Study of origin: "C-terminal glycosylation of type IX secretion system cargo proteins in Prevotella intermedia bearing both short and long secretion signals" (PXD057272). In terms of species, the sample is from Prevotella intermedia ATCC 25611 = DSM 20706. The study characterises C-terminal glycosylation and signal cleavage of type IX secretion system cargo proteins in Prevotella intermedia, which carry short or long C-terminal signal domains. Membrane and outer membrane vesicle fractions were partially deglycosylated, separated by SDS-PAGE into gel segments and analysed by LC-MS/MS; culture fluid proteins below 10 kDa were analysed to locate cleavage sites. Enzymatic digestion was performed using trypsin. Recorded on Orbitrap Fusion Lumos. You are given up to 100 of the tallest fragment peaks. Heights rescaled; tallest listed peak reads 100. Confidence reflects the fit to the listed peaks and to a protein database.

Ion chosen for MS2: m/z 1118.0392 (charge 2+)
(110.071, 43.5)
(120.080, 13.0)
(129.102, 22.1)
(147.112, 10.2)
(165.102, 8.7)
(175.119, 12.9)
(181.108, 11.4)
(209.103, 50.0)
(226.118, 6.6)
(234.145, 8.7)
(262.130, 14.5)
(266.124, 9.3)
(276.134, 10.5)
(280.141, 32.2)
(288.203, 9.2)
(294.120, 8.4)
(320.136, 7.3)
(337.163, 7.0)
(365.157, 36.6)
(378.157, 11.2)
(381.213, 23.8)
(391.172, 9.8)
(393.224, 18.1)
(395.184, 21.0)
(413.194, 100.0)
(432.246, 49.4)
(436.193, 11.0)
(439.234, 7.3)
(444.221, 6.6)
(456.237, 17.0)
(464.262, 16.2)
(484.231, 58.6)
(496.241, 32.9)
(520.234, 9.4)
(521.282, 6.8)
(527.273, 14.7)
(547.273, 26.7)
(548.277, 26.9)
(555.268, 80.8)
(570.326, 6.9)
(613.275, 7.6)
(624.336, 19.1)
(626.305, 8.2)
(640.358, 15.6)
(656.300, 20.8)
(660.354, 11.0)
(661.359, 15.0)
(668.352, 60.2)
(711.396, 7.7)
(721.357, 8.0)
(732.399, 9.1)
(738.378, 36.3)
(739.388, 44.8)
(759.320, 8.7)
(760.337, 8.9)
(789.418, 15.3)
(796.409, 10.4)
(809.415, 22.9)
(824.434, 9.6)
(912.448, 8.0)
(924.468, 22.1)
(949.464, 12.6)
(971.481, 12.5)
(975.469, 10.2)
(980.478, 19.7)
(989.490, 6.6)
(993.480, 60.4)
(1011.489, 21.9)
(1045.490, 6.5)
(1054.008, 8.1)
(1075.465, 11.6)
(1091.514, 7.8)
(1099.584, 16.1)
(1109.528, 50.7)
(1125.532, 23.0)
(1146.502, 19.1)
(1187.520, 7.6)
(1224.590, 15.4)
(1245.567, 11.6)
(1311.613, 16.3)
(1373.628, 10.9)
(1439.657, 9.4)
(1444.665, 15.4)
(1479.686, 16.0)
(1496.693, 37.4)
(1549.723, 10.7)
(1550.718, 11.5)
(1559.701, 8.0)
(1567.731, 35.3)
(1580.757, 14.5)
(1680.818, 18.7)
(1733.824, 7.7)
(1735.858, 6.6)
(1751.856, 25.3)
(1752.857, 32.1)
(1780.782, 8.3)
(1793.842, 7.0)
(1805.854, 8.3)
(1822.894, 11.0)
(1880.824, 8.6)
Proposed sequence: FQHAALAGGAWNW[Oxidation]ANKDFSK (confidence 90%)
Mods: oxidation on W13; Formula: C103H143N29O28; Calculated mass: 2234.0657 Da; Precursor mass error: -0.8 ppm; Explained intensity: 67%; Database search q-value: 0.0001; Measured neutral mass: 2234.064 Da; Stretches of unproven order: F1-Q2, G9-A10
Annotated peaks: b(3) at 413.194, b(5) at 555.268, y(8)-18 at 993.480, b(6) at 668.352, b(4) at 484.231, precursor-17(2+) at 1109.528, internal HA at 209.103, b(7) at 739.388, imm(H) at 110.071, y(13) at 1496.693, y(6) at 738.378, y(14) at 1567.731, y(4) at 496.241, internal HAA at 280.141, y(16) iso1 at 1752.857, y(16) at 1751.856, y(3) at 381.213, y(9) at 1125.532, y(7) at 809.415, y(1)-18 at 129.102, b(10) at 924.468, y(8) at 1011.489, b(3)-18 at 395.184, y(18)(2+) at 980.478, y(5) at 624.336, y(15) at 1680.818, internal HAAL at 393.224, a(4) at 456.237, y(10) at 1311.613, b(14)-18 at 1479.686, a(6) at 640.358, b(12) at 1224.590, a(5) at 527.273, imm(F) at 120.080, y(18)-18(2+) at 971.481, y(14)-18 iso1 at 1550.718, internal HA-28 at 181.108, y(17) at 1822.894, y(14)-18 at 1549.723, b(2) at 276.134, b(8) at 796.409, y(1) at 147.112, internal QH at 266.124, y(2) at 234.145, y(17)-17 at 1805.854, y(6)-17 at 721.357, a(7) at 711.396, internal QHA at 337.163